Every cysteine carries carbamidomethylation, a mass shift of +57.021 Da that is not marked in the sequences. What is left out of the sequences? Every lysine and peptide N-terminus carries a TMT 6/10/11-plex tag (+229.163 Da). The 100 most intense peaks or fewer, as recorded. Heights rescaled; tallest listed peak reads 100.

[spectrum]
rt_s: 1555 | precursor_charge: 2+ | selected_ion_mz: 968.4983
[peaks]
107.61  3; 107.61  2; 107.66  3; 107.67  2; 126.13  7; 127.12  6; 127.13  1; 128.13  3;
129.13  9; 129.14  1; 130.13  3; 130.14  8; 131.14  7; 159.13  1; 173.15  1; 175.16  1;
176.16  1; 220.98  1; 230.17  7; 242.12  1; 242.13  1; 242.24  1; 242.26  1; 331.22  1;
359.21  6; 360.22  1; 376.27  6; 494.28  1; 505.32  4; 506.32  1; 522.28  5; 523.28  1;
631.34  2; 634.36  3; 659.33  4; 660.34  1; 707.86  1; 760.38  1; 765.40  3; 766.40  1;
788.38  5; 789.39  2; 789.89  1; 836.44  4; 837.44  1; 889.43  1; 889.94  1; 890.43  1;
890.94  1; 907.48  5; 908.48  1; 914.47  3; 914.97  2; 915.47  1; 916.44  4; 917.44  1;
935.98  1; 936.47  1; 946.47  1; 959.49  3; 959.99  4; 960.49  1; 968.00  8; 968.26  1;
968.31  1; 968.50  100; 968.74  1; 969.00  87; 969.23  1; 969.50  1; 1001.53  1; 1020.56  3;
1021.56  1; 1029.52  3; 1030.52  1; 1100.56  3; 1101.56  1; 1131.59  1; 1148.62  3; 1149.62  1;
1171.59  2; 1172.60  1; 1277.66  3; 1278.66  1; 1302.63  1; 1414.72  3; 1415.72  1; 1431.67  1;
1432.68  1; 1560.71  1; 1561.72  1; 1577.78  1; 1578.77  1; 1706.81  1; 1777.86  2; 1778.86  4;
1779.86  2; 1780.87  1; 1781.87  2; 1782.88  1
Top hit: EYHEQLAAMEEK (confidence 0.99)
Modified residues: only the fixed ones; Calculated monoisotopic mass: 1934.9814 Da; Mass error: +0.4 ppm; Explained intensity: 86%; Bond coverage: 11 of 11; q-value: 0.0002; Precursor neutral mass: 1934.982 Da
Annotated peaks: reporter ion (126.13) | reporter ion (127.12) | reporter ion (127.13) | reporter ion (128.13) | reporter ion (129.13) | reporter ion (129.14) | reporter ion (130.13) | reporter ion (130.14) | reporter ion (131.14) | whole tag (230.17) | a1 (331.22) | b1 (359.21) | b1 isotope (360.22) | y1 (376.27) | a2 (494.28) | y2 (505.32) | y2 isotope (506.32) | b2 (522.28) | b2 isotope (523.28) | a3 (631.34) | y3 (634.36) | b3 (659.33) | b3 isotope (660.34) | y10++ (707.86) | a4 (760.38) | y4 (765.40) | y4 isotope (766.40) | b4 (788.38) | y5 (836.44) | y5 isotope (837.44) | y6 (907.48) | y6 isotope (908.48) | b5 (916.44) | b5 isotope (917.44) | precursor-H2O++ (959.49) | precursor-NH3++ (959.99) | precursor-NH3++ isotope (960.49) | precursor++ (968.50) | precursor++ isotope (969.00) | precursor++ 2nd isotope (969.50) | a6 (1001.53) | y7 (1020.56) | y7 isotope (1021.56) | b6 (1029.52) | b6 isotope (1030.52) | b7 (1100.56) | b7 isotope (1101.56) | y8-NH3 (1131.59) | y8 (1148.62) | y8 isotope (1149.62) | b8 (1171.59) | b8 isotope (1172.60) | y9 (1277.66) | y9 isotope (1278.66) | b9 (1302.63) | y10 (1414.72) | y10 isotope (1415.72) | b10 (1431.67) | b10 isotope (1432.68) | b11 (1560.71) | b11 isotope (1561.72) | y11 (1577.78)

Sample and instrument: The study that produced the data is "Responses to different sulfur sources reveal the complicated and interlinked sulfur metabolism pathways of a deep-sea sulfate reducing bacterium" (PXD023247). The analysed material came from Oceanidesulfovibrio marinus. Experimental condition: run type: fraction series; strain: CS1; material: cells. The digestion used trypsin. Spectra from Q Exactive Plus, fragmentation method HCD.